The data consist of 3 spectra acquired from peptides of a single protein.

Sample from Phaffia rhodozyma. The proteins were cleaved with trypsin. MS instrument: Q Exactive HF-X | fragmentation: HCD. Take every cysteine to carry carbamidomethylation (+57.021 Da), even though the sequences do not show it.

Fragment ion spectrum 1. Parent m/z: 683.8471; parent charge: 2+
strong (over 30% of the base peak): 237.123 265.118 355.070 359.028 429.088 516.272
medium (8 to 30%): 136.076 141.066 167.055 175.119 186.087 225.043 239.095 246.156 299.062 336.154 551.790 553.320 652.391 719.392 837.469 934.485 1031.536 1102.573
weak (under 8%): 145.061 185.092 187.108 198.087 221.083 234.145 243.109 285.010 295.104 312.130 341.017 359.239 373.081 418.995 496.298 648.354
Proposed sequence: TYAPSQASEVVSK
Assignment confidence: 0.99
Alternative assignments: none found
Marked peaks: {"234.145": "y2", "648.354": "y6", "719.392": "y7", "934.485": "y9", "1031.536": "y10", "516.272": "y10++", "1102.573": "y11", "551.790": "y11++", "265.118": "b2", "336.154": "b3", "237.123": "a2", "136.076": "imm Y"}

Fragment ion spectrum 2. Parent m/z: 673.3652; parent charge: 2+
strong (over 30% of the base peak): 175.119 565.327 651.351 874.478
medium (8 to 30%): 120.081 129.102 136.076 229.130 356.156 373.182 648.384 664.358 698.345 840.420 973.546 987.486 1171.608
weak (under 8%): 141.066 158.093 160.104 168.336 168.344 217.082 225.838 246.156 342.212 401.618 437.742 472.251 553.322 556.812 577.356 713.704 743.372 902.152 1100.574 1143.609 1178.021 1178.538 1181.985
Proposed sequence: TDRVPEAAFLAR
Assignment confidence: 0.99
Alternative assignments: none found
Marked peaks: {"175.119": "y1", "246.156": "y2", "648.384": "y6", "874.478": "y8", "437.742": "y8++", "973.546": "y9", "565.327": "y10++", "217.082": "b2", "373.182": "b3", "472.251": "b4", "698.345": "b6", "840.420": "b8", "987.486": "b9", "1100.574": "b10", "1171.608": "b11", "158.093": "y1-NH3", "229.130": "y2-NH3", "342.212": "y3-NH3", "556.812": "y10-NH3++", "356.156": "b3-NH3", "1143.609": "a11", "664.358": "p-H2O++", "120.081": "imm F"}

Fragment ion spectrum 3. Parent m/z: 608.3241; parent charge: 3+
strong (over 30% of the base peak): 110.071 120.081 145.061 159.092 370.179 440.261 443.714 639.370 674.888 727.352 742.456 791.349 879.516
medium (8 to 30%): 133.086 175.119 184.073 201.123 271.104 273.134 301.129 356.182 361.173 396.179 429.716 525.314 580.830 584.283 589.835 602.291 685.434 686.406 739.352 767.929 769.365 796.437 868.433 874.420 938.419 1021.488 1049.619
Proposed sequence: SGSGWAVEGLHGGVLLGAR
Assignment confidence: 0.99
Alternative assignments: none found
Marked peaks: {"175.119": "y1", "685.434": "y7", "742.456": "y8", "879.516": "y9", "440.261": "y9++", "1049.619": "y11", "525.314": "y11++", "589.835": "y12++", "639.370": "y13++", "674.888": "y14++", "767.929": "y15++", "796.437": "y16++", "145.061": "b2", "580.830": "y12-H2O++", "271.104": "b4-H2O", "110.071": "imm H", "159.092": "imm W"}
Likely interfering peptide: HYSLTHFFPWM(ox)GER [z=3] - b2 301.129, b5 602.291, b6 739.352, y6 791.349, y7 938.419

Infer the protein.
Coatomer subunit beta' (A0A0F7SM21).

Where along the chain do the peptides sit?
SGSGWAVEGLHGGVLLGAR (425-443), TDRVPEAAFLAR (752-763), TYAPSQASEVVSK (764-776).

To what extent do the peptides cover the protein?
Of the 904 residues in the protein, the peptides cover 44, or 5%.